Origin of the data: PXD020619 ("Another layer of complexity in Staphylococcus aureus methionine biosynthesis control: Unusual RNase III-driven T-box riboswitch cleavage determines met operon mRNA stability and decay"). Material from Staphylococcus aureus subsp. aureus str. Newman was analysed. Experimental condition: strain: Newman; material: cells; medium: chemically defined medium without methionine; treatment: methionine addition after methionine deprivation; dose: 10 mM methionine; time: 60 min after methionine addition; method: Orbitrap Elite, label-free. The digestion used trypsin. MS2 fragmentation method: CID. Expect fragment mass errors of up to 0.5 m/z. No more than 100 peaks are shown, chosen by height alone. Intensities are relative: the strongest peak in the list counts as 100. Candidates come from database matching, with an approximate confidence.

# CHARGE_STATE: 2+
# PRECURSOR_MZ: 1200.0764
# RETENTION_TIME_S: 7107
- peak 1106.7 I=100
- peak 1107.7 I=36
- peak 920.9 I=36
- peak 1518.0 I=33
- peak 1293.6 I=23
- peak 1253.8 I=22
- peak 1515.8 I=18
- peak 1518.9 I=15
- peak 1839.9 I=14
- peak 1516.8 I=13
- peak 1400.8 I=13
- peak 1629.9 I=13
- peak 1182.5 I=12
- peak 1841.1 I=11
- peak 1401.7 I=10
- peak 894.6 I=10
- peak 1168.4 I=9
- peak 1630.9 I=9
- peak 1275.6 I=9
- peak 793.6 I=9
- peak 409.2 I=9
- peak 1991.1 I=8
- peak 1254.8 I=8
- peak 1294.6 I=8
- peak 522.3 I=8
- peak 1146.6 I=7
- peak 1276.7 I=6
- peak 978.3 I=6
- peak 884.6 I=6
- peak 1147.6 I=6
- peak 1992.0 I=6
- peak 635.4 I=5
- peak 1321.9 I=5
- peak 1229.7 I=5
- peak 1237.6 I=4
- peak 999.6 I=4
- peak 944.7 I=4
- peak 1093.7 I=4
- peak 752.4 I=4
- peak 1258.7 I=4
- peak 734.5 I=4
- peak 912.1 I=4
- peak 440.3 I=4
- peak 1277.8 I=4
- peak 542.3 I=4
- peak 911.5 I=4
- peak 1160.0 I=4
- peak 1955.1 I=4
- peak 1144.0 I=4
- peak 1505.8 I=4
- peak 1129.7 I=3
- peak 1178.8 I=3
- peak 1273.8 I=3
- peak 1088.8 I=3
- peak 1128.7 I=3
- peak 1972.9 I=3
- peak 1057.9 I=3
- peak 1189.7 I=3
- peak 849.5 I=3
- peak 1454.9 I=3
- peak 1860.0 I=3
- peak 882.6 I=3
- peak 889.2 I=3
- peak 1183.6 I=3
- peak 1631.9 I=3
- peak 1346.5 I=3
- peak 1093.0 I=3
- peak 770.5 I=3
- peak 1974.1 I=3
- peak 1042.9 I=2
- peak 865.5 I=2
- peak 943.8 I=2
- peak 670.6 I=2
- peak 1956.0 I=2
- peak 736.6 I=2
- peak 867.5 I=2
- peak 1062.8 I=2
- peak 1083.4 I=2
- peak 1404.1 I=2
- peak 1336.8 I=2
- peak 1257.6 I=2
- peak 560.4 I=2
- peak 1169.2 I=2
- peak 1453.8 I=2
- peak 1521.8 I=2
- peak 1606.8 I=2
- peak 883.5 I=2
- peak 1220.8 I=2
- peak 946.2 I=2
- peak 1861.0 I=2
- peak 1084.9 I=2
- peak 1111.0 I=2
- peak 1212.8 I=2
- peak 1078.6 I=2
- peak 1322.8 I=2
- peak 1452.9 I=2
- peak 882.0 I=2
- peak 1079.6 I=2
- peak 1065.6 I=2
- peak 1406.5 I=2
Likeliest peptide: ITTEDPLNDFM(ox)PDTGTIIAYR
Confidence: 0.99
Next best: none close
Mods: oxidation on M11 | Formula: C105H163N25O37S | Monoisotopic mass: 2398.1362 Da | Explained intensity: 65% | From protein: Pyruvate carboxylase (pycA, A0A0H3JRU9)
Annotated peaks: 409.2 y3 | 522.3 y4 | 635.4 y5 | 736.6 y6 | 793.6 y7 | 894.6 y8 | 1106.7 y10 | 1253.8 y11 | 1400.8 y12 | 1515.8 y13 | 1629.9 y14 | 1839.9 y16 | 920.9 y16++ | 1955.1 y17 | 560.4 b5 | 770.5 b7 | 884.6 b8 | 999.6 b9 | 1146.6 b10 | 1293.6 b11 | 1505.8 b13 | 1606.8 b14 | 1991.1 b18 | 542.3 b5-H2O | 752.4 b7-H2O | 867.5 b8-NH3 | 1275.6 b11-H2O | 1860.0 b17-H2O | 1107.7 y10 M+1 | 1147.6 b10 M+1 | 1254.8 y11 M+1 | 1294.6 b11 M+1 | 1401.7 y12 M+1 | 1516.8 y13 M+1 | 1630.9 y14 M+1 | 1841.1 y16 M+1 | 1956.0 y17 M+1 | 1992.0 b18 M+1